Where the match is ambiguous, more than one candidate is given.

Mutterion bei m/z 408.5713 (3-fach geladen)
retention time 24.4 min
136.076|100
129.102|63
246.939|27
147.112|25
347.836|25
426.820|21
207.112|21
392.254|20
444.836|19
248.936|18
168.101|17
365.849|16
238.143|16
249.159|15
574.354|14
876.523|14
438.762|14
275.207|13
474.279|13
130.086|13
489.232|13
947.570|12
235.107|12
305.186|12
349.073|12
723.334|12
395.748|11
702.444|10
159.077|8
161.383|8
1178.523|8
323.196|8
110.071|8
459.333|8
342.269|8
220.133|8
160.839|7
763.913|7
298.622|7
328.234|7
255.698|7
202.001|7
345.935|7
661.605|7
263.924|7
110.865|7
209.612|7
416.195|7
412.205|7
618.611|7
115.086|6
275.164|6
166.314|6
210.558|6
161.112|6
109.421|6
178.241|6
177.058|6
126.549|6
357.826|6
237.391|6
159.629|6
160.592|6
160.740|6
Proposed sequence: IYASSKDAIKK
Confidence in the match: 0.99
Modifications: none | Theoretical neutral mass: 1222.6921 Da | Matched intensity: 37% | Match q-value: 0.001
Ion assignments:
136.076|100 imm(Y)
129.102|63 y1-H2O
246.939|27 n/a
147.112|25 y1
347.836|25 n/a
426.820|21 n/a
207.112|21 n/a
392.254|20 n/a
444.836|19 n/a
248.936|18 n/a
168.101|17 n/a
365.849|16 n/a
238.143|16 n/a
249.159|15 a2
574.354|14 y5
876.523|14 y8
438.762|14 y8²⁺
275.207|13 y2
474.279|13 y9²⁺
130.086|13 y1-NH3
489.232|13 n/a
947.570|12 n/a
235.107|12 n/a
305.186|12 n/a
349.073|12 n/a
723.334|12 n/a
395.748|11 n/a
702.444|10 y6
159.077|8 n/a
161.383|8 n/a
1178.523|8 n/a
323.196|8 n/a
110.071|8 n/a
459.333|8 y4
342.269|8 n/a
220.133|8 n/a
160.839|7 n/a
763.913|7 n/a
298.622|7 n/a
328.234|7 n/a
255.698|7 n/a
202.001|7 n/a
345.935|7 n/a
661.605|7 n/a
263.924|7 n/a
110.865|7 n/a
209.612|7 n/a
416.195|7 n/a
412.205|7 n/a
618.611|7 n/a
115.086|6 n/a
275.164|6 n/a
166.314|6 n/a
210.558|6 n/a
161.112|6 n/a
109.421|6 n/a
178.241|6 n/a
177.058|6 n/a
126.549|6 n/a
357.826|6 n/a
237.391|6 n/a
159.629|6 n/a
160.592|6 n/a
160.740|6 n/a

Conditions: The sample originates from Homo sapiens. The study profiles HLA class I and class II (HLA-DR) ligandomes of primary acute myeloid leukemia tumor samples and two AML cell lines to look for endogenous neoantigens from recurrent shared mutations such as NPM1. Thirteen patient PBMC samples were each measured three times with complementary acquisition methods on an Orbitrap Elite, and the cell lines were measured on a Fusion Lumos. Conditions of this sample: material: peripheral blood mononuclear cells; clinical group: acute myeloid leukemia; extract: HLA-bound peptides (immunoprecipitation). Digestion protocol: none (no protease). Fragmentation mode: HCD.